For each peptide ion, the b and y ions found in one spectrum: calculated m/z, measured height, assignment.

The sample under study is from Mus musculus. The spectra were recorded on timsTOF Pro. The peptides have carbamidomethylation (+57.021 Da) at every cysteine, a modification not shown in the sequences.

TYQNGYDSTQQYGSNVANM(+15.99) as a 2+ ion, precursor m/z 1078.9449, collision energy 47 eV
351.133,100 y(3)
450.202,42 y(4)
564.241,53 b(5)
564.245,38 y(5)
651.277,59 y(6)
708.298,74 y(7)
727.305,21 b(6)
842.332,46 b(7)
871.361,56 y(8)
929.364,41 b(8)
999.420,9 y(9)

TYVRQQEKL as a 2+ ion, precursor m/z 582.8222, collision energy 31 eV
389.239,46 y(3)
517.298,19 y(4)
520.288,9 b(4)
648.346,23 b(5)
776.405,78 b(6)
801.458,54 y(6)
900.526,96 y(7)
905.448,100 b(7)
1033.542,31 b(8)
1063.589,31 y(8)

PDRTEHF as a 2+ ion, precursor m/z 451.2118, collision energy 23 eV
303.145,36 y(2)
369.188,13 b(3)
432.188,22 y(3)
470.236,29 b(4)
533.235,19 y(4)
599.278,100 b(5)
689.337,14 y(5)
736.337,66 b(6)
804.363,20 y(6)

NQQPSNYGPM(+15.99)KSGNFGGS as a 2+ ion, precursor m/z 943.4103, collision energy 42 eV
367.161,35 y(4)
371.167,85 b(3)
481.204,74 y(5)
538.226,32 y(6)
625.258,100 y(7)
669.295,54 b(6)
832.358,97 b(7)
889.380,93 b(8)
900.388,71 y(9)
997.441,56 y(10)
1054.462,32 y(11)

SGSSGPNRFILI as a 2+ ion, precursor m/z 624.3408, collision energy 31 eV
376.146,100 b(5)
587.242,71 b(7)
661.440,95 y(5)
743.343,30 b(8)
775.482,61 y(6)
872.535,31 y(7)
890.411,72 b(9)
929.557,43 y(8)
1003.496,87 b(10)
1016.589,77 y(9)
1103.621,25 y(10)

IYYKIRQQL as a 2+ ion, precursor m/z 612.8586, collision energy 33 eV
388.219,56 y(3)
440.218,28 b(3)
544.320,52 y(4)
568.313,21 b(4)
657.404,75 y(5)
681.397,25 b(5)
785.499,100 y(6)
837.498,37 b(6)
948.562,72 y(7)
1093.615,8 b(8)

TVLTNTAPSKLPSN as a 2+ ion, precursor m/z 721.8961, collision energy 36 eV
314.207,54 b(3)
317.146,57 y(3)
415.255,35 b(4)
430.230,23 y(4)
529.298,42 b(5)
558.325,50 y(5)
630.346,30 b(6)
645.357,20 y(6)
701.383,19 b(7)
742.409,100 y(7)
813.446,74 y(8)
885.468,20 b(9)
914.494,29 y(9)
1013.563,10 b(10)
1028.537,5 y(10)